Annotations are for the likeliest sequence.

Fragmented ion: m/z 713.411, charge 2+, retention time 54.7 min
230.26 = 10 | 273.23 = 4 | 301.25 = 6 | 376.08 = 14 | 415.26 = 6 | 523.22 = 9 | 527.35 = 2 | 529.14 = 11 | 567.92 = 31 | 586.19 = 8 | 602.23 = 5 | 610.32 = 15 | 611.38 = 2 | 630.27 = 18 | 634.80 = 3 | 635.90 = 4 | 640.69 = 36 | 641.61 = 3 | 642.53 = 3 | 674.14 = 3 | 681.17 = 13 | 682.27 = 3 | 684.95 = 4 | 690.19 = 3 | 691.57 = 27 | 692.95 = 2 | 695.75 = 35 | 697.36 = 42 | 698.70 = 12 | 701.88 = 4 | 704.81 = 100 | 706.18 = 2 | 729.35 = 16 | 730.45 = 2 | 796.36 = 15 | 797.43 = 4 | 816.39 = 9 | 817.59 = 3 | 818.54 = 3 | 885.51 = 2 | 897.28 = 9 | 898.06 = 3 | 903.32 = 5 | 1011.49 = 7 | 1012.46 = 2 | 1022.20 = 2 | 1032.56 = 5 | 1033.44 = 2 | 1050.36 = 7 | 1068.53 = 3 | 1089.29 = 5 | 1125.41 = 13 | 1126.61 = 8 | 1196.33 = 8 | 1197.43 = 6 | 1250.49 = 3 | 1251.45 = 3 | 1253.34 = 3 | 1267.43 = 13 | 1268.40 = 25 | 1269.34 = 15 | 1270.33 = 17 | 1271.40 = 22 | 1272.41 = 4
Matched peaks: 273.23 a1, 301.25 b1, 376.08 y1, 415.26 b2, 523.22 y2, 529.14 b3, 602.23 a4, 610.32 y3, 611.38 y3 13C, 630.27 b4, 697.36 y4, 729.35 b5, 730.45 b5 13C, 796.36 y5, 797.43 y5 13C, 816.39 b6, 885.51 b7-H2O, 897.28 y6, 903.32 b7, 1011.49 y7, 1012.46 y7 13C, 1032.56 b8-H2O, 1050.36 b8, 1125.41 y8
Call: [TMT6plex]-ANNTVSSFK[TMT6plex] (very strong)
PTMs: a TMT 6/10/11-plex tag on the N-terminus and a TMT 6/10/11-plex tag on K9; Theoretical neutral mass: 1424.8029 Da; Bonds covered: 8 of 8; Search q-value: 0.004; Protein: Heat shock protein 105 kDa (Hsph1, Q61699); Protein positions: 60-68; Precursor neutral mass: 1424.807 Da; Cleavage: one end was not made by the enzyme; Stretches of unproven order: none

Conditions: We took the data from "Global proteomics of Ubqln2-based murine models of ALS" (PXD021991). The study covers Homo sapiens and Mus musculus. The proteins had been digested by trypsin. Fragmentation was carried out by CID. Fragments were measured at unit resolution, so match them within 0.5 m/z.